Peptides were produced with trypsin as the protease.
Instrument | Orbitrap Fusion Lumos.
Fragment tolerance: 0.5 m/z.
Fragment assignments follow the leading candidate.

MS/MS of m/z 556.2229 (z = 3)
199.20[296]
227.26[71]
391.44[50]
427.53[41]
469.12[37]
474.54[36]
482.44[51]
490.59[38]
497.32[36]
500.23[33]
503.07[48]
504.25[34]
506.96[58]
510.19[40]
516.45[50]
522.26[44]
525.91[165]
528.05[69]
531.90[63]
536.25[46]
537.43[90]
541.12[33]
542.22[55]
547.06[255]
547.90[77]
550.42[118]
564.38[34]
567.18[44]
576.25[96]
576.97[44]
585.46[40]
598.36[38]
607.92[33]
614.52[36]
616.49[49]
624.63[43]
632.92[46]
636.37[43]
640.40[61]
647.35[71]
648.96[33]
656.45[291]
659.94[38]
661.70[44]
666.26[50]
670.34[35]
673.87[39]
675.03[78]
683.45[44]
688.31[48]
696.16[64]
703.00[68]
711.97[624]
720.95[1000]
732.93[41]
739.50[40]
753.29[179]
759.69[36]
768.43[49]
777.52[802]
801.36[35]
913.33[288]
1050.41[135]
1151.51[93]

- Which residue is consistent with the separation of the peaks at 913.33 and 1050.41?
  Peak-to-peak difference 137.08; matches histidine (H), residue mass 137.06.

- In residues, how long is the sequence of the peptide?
  It contains 14 residues.

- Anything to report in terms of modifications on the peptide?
  Yes: carbamidomethylation on C4, carbamidomethylation on C7, carbamidomethylation on C9 and carbamidomethylation on C12.

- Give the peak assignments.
  y5 536.25, y7 753.29, y8 913.33, y9 1050.41, y9^2 525.91, y10 1151.51, y10^2 576.25, y11^2 656.45, y12^2 720.95, y13^2 777.52, b2 227.26, y12-18^2 711.97, a2 199.20, precursor-18^3 550.42

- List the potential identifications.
  IIEC(cam)THC(cam)GC(cam)RGC(cam)SG
Match confidence: 99%

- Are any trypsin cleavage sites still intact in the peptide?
  Uncut after R10; total 1.

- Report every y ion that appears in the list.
  y5, y7, y8, y9, y10, y11, y12 and y13.